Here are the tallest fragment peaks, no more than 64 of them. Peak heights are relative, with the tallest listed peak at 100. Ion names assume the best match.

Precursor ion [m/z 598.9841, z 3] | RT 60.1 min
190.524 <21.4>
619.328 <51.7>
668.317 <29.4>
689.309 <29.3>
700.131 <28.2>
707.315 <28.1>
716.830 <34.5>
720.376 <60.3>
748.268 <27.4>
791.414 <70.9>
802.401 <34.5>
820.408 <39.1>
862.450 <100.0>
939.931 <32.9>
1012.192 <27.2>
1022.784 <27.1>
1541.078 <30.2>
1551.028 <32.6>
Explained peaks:
* 619.328 = y5
* 720.376 = y6
* 791.414 = y7
* 862.450 = y8
* 820.408 = b7
* 689.309 = b6-H2O
* 802.401 = b7-H2O
Peptide call: TSLFEELIAATIEETK, probability 90%
Formula: C80H131N17O29
Theoretical neutral mass: 1793.9299 Da
Error: +0.3 ppm
Intensity explained: 55%
Backbone bonds with an ion: 5 of 15
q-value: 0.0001
Organism: Chaetomium thermophilum
Observed mass: 1793.930 Da
Order not shown by the fragments: T1-L7, I12-K16

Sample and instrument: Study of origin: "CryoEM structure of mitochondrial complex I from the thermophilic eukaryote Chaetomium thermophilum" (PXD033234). The material is from Thermochaetoides thermophila. The sample: material: purified mitochondrial complex I. The proteins underwent trypsin digestion. The instrument was Orbitrap Fusion Lumos, and the fragmentation method was HCD.